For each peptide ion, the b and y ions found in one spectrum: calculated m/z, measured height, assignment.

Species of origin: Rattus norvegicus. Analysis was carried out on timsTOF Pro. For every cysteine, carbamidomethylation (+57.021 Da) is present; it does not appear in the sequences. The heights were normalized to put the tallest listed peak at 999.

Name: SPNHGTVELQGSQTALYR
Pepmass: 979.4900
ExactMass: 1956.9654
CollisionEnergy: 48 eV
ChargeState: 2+
mz: [436.194,493.215,693.331,822.374,895.463,935.458,1063.517,1265.648]
intensity: [867,896,808,294,999,514,264,132]
ann: ["b4","b5","b7","b8","y8","b9","b10","y11"]

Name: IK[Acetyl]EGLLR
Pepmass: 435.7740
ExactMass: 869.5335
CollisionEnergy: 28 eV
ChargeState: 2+
mz: [288.203,401.287,458.309,470.261,583.345,587.351,757.457]
intensity: [212,149,153,165,180,999,677]
ann: ["y2","y3","y4","b4","b5","y5","y6"]

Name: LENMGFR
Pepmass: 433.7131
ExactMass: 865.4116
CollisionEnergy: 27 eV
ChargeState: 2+
mz: [243.134,357.177,379.209,510.249,545.239,624.292,753.335]
intensity: [228,233,238,197,134,999,299]
ann: ["b2","b3","y3","y4","b5","y5","y6"]

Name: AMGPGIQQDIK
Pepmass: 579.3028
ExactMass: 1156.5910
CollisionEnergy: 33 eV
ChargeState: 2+
mz: [503.282,631.341,744.425,783.382,801.446,898.409,898.499,955.521]
intensity: [559,999,678,630,939,131,511,880]
ann: ["y4","y5","y6","b8","y7","b9","y8","y9"]

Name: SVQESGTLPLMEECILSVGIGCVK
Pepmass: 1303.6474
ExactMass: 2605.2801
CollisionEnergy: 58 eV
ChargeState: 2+
mz: [463.233,576.317,633.339,689.310,732.407,802.394,819.439,899.447,1012.531]
intensity: [999,784,784,784,891,569,891,615,722]
ann: ["y4","y5","y6","b7","y7","b8","y8","b9","b10"]

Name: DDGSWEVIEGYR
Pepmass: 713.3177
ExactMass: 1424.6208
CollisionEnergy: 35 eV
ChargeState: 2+
mz: [231.061,288.083,338.182,375.115,395.204,524.246,561.194,637.330,690.237,736.399,789.305,865.441,902.389,1031.432,1051.521,1088.453,1138.553,1195.574,1251.516,1310.601]
intensity: [295,188,67,208,297,520,80,999,200,774,214,797,106,51,268,9,46,62,37,25]
ann: ["b2","b3","y2","b4","y3","y4","b5","y5","b6","y6","b7","y7","b8","b9","y8","b10","y9","y10","b11","y11"]

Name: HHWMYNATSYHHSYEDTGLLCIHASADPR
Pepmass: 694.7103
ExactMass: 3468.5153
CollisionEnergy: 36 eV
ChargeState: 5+
mz: [272.172,275.125,377.186,378.158,435.179,461.204,513.743,545.268,570.285,592.245,616.305,655.338,753.364,755.308,763.375,827.896,866.448,869.351,909.428,940.388,1021.473,1026.479,1030.411,1090.003,1165.987,1222.529,1291.531]
intensity: [999,331,486,345,595,109,427,218,123,363,177,236,304,663,440,395,250,304,191,281,281,50,227,250,459,191,209]
ann: ["y2","b2","y7 2+","b5 2+","b6 2+","b3","y9 2+","y5","y10 2+","b4","y6","y12 2+","y7","b5","y14 2+","y15 2+","y8","b6","y16 2+","b7","y18 2+","y9","b16 2+","y19 2+","b19 2+","b20 2+","b10"]

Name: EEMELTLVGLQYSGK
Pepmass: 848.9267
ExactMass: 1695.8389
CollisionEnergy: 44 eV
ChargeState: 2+
mz: [204.134,259.092,390.133,454.230,519.176,632.260,695.372,733.307,752.394,851.462,964.546,1002.481,1065.594,1178.678,1243.624]
intensity: [265,231,61,822,469,442,714,313,890,428,258,299,999,469,129]
ann: ["y2","b2","b3","y4","b4","b5","y6","b6","y7","y8","y9","b9","y10","y11","b11"]

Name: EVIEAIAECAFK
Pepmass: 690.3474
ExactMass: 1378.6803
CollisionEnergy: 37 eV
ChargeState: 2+
mz: [229.118,294.181,365.218,471.245,525.249,542.282,654.292,655.366,725.329,838.413,909.450,1038.492,1151.577]
intensity: [500,351,563,255,542,542,627,627,776,712,999,234,96]
ann: ["b2","y2","y3","b4","y4","b5","y5","b6","y6","y7","y8","y9","y10"]

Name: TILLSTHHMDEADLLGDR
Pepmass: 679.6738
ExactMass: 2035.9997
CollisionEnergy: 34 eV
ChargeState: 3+
mz: [328.223,441.307,573.336,636.288,639.811,688.362,732.843,755.341,798.857,855.399,911.941,1134.510,1271.568]
intensity: [616,424,431,607,679,679,711,919,999,775,903,583,408]
ann: ["b3","b4","y5","y11 2+","b11 2+","y6","b13 2+","y13 2+","y14 2+","y15 2+","y16 2+","y10","y11"]

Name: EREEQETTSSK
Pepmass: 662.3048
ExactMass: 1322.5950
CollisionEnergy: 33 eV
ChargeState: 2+
mz: [321.177,523.272,672.295,801.337,902.385,1038.459,1177.497]
intensity: [557,936,291,999,632,632,455]
ann: ["y3","y5","b5","b6","b7","y9","b10"]

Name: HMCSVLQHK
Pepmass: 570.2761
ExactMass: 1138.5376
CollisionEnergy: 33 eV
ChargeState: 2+
mz: [269.107,284.172,412.230,429.137,516.169,525.314,615.238,624.383,711.415,728.322,856.380,871.445,993.439,1002.486]
intensity: [639,323,474,453,740,273,733,618,618,826,474,554,999,712]
ann: ["b2","y2","y3","b3","b4","y4","b5","y5","y6","b6","b7","y7","b8","y8"]

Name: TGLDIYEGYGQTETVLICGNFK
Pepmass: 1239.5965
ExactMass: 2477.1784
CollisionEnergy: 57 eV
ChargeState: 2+
mz: [387.187,465.246,500.271,625.276,663.335,738.360,792.377,849.399,851.444,950.513,1012.462,1051.560,1180.603,1197.542,1427.633]
intensity: [850,379,586,999,103,700,528,471,551,930,505,884,448,241,115]
ann: ["b4","y4","b5","y5","b6","y6","b7","b8","y7","y8","b9","y9","y10","b11","b13"]